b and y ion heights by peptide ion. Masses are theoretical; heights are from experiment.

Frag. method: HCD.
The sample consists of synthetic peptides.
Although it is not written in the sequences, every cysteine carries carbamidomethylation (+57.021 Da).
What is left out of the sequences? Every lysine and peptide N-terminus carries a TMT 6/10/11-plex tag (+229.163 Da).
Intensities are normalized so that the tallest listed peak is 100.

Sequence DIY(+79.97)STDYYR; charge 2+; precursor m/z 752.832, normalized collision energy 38
175.1190	62	y1
338.1823	14	y2
345.1971	62	b1
458.2812	23	b2
501.2456	100	y3
616.2725	6	y4
701.3109	15	b3
717.3203	3	y5
788.3429	6	b4
804.3522	5	y6
889.3906	3	b5
1004.4175	35	b6
1047.3820	3	y7
1160.4659	9	y8
1167.4808	4	b7
1330.5442	3	b8

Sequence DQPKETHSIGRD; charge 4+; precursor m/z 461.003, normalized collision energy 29
342.6748	3	y6^2+
345.1971	3	b1
347.1674	2	y3
393.1987	4	y7^2+
432.2434	7	b7^3+
460.2514	4	y4
461.2541	100	b8^3+
464.2868	5	b4^2+
473.2557	3	b2
528.8081	13	b5^2+
547.2834	11	y5
579.3320	10	b6^2+
684.3423	2	y6

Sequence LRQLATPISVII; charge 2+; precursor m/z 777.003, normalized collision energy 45
132.1019	7	y1
245.1860	28	y2
343.2543	15	b1
456.7950	100	b6^2+
499.3554	26	b2
505.3214	86	b7^2+
561.8635	77	b8^2+
605.3795	43	b9^2+
605.8795	16	y11^2+
627.4139	9	b3
654.9137	4	b10^2+
740.4980	15	b4
811.5352	24	b5
912.5828	49	b6
1009.6356	5	b7
1122.7196	5	b8
1209.7517	15	b9
1210.7518	5	y11

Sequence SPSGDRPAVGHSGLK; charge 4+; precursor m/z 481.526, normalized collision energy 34
245.1835	2	y2^2+
317.2022	4	b1
365.5555	2	y9^3+
376.2757	32	y1
385.7397	3	y5^2+
414.2550	1	b2
415.2219	10	b6^2+
417.5892	3	y10^3+
430.8966	19	b11^3+
459.9073	15	b12^3+
478.9144	13	b13^3+
489.3598	13	y2
499.2668	5	b8^2+
501.2870	4	b3
516.6091	3	b14^3+
536.3003	5	y14^3+
546.3813	31	y3
547.8296	5	y9^2+
548.8011	9	b9^2+
558.3085	2	b4
577.3118	100	b10^2+
633.4133	30	y4
645.8412	19	b11^2+
717.8680	2	b13^2+

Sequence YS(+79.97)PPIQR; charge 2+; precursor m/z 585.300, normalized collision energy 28
175.1190	9	y1
303.1775	2	y2
393.2336	5	b1
513.3143	1	y4
560.2319	26	b2
610.3671	100	y5
867.4215	2	b5
995.4800	2	b6

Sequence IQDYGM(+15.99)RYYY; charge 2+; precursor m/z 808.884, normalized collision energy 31
182.0812	3	y1
343.2543	26	b1
345.1445	10	y2
471.3128	14	b2
555.2842	11	b7^2+
586.3398	100	b3
636.8159	3	b8^2+
664.3090	7	y4
718.3475	10	b9^2+
749.4031	16	b4
806.4246	19	b5
868.3658	4	y6
953.4600	4	b6
1031.4291	29	y7
1146.4561	4	y8
1274.5146	9	y9

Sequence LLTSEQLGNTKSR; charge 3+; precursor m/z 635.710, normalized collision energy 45
175.1190	70	y1
262.1510	12	y2
310.2081	4	y3^2+
343.2543	100	b1
360.7319	4	y4^2+
446.2641	6	y6^2+
456.3383	57	b2
502.8062	4	y7^2+
557.3860	47	b3
566.8354	4	y8^2+
619.4089	5	y3
631.3568	4	y9^2+
644.4180	34	b4
674.8727	6	y10^2+
720.4565	5	y4
725.3966	6	y11^2+
773.4606	49	b5
781.9386	5	y12^2+
834.4995	7	y5
891.5209	36	y6
901.5192	26	b6
1004.6050	19	y7
1014.6033	6	b7
1071.6248	5	b8
1132.6636	9	y8
1261.7062	6	y9
1348.7382	13	y10
1449.7859	10	y11

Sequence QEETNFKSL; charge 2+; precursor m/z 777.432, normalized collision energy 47
358.2288	100	b1
487.2714	70	b2
576.3918	24	y3
616.3140	62	b3
717.3616	24	b4
723.4603	9	y4
831.4046	45	b5
837.5032	4	y5
978.4730	11	b6